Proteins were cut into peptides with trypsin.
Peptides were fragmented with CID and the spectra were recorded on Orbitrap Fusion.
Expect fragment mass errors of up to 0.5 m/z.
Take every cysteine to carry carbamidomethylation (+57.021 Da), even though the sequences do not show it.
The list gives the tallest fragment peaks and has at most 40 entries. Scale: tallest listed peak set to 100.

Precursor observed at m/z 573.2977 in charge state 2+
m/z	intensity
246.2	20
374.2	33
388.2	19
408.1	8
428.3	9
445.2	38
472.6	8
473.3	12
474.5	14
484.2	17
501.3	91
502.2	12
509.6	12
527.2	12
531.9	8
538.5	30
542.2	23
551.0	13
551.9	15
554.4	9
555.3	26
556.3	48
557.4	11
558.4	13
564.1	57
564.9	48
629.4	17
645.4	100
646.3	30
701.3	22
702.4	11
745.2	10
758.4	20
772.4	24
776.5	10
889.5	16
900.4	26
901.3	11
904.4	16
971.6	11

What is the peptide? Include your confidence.
GAQMIAEAQAR
Reliability: confident

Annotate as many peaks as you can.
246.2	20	y2
374.2	33	y3
388.2	19	b4
408.1	8	?
428.3	9	y4-NH3
445.2	38	y4
472.6	8	?
473.3	12	?
474.5	14	?
484.2	17	b5-NH3
501.3	91	b5
502.2	12	b5 M+1
509.6	12	y9^2
527.2	12	?
531.9	8	?
538.5	30	?
542.2	23	?
551.0	13	?
551.9	15	?
554.4	9	?
555.3	26	b6-NH3
556.3	48	?
557.4	11	?
558.4	13	?
564.1	57	prec-H2O^2
564.9	48	?
629.4	17	?
645.4	100	y6
646.3	30	y6 M+1
701.3	22	b7
702.4	11	b7 M+1
745.2	10	?
758.4	20	y7
772.4	24	b8
776.5	10	?
889.5	16	y8
900.4	26	b9
901.3	11	b9 M+1
904.4	16	?
971.6	11	b10

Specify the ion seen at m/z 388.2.
m/z 388.2 = b4; the first 4 residues (GAQM), charge 1+.

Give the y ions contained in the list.
y2, y3, y4, y6, y7, y8 and y9.